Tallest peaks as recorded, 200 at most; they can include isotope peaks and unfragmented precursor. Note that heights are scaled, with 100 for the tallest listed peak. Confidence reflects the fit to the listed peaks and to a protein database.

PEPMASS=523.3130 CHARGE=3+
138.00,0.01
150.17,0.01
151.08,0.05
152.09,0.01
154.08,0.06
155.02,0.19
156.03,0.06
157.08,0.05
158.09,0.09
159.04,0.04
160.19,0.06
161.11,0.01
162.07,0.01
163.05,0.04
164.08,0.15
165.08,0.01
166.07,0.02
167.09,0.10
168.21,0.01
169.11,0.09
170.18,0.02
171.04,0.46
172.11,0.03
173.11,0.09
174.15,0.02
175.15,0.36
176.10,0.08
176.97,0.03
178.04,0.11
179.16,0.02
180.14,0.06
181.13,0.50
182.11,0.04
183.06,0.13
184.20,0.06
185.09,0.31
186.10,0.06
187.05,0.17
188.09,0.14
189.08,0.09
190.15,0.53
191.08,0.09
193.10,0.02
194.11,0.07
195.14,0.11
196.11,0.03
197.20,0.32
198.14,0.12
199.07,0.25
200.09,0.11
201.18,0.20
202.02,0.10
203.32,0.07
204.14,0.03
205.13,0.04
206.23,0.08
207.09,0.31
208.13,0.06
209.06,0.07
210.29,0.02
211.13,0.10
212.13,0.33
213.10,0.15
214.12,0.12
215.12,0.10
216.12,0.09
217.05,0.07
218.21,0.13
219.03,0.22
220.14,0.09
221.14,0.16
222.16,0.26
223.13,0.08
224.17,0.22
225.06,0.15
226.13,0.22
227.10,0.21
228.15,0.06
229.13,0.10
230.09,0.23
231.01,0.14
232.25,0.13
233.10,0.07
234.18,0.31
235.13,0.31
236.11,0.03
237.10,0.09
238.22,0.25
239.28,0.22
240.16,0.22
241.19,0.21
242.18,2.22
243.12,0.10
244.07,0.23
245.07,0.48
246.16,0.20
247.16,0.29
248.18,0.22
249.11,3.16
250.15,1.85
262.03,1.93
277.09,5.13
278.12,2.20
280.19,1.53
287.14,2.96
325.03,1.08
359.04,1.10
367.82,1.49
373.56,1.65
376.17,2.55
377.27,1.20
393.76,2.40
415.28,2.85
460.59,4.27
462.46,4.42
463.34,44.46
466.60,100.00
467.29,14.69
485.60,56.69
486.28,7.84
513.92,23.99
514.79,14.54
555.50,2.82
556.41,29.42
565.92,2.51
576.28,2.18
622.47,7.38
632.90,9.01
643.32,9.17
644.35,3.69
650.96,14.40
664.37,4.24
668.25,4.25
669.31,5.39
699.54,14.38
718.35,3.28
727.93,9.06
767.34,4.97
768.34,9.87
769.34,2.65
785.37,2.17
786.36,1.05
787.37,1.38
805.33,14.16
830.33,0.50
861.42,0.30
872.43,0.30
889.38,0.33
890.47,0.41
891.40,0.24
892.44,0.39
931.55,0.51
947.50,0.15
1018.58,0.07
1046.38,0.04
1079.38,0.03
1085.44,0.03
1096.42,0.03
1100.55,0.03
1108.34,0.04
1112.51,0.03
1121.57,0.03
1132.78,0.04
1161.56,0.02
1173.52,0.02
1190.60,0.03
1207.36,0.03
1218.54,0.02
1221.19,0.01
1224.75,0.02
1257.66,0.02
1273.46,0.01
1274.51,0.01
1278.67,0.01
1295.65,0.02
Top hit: LGPGK[+4.0251]GEVR[+6.0201]PELGSR[+6.0201]
Estimated probability: 0.99
Competing matches: none
Modifications: a SILAC label on K5, a heavy SILAC label on R9 and a heavy SILAC label on R15 | Elemental formula: C54[13C]12H110[2H]4N22O21 | Calculated monoisotopic mass: 1566.9183 Da | Measured neutral mass: 1566.917 Da
Assignments:
y8^2+: 463.34
y13^3+: 466.60
y14^3+: 485.60
a6: 486.28
y10^2+: 556.41
b11^2+: 565.92
b7: 643.32
b7 13C: 644.35
y12^2+ or b13^2+: 650.96
y6: 664.37
y13^2+: 699.54
y14^2+: 727.93

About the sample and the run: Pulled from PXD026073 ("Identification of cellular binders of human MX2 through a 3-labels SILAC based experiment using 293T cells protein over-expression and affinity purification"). This sample is of Homo sapiens origin. Proteolytic enzyme: trypsin. The instrument in this experiment was LTQ Orbitrap Velos. Fragment tolerance: 0.5 m/z.